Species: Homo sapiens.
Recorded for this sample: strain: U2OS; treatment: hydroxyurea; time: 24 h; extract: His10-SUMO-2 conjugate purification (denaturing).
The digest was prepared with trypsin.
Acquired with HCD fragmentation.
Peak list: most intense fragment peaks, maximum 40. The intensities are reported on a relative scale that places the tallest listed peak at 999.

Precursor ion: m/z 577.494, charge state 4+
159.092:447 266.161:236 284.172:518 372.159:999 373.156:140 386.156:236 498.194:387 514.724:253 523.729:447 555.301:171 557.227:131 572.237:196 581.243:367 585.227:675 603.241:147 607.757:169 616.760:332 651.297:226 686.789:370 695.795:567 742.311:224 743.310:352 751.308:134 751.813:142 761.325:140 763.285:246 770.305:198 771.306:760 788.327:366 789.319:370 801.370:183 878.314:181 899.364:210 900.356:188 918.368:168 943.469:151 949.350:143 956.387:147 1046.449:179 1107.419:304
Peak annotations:
y2 284.17
y4 555.30
y6 801.37
y9 1046.45
y9++ 523.73
y10++ 581.24
y11++ 616.76
y13++ 695.80
b5 603.24
b6 789.32
y2-H2O 266.16
y9-H2O++ 514.72
y10-H2O++ 572.24
y11-H2O++ 607.76
y13-H2O++ 686.79
y14-NH3++ 751.31
b4-H2O 498.19
b5-H2O 585.23
b6-H2O 771.31
b6-H2O++ 386.16
b7-H2O 899.36
b7-NH3 900.36
b8-H2O 956.39
a6 761.33
W immonium 159.09
y14-NH3++ isotope 751.81
Best hit: EDDRSWQGTADGGMMDRDHK
Probability correct: 90%
Modifications: none
Formula: C91H139N31O36S2
Backbone bonds with an ion: 9 of 19
Protein match: Scaffold attachment factor B1 (SAFB, Q15424)
Position in protein: 828-847
Organism: Homo sapiens
Neutral mass: 2305.947 Da
Residues the ladder does not order: E1-S5, G8-T9, G12-M14, M15-D16, R17-D18, H19-K20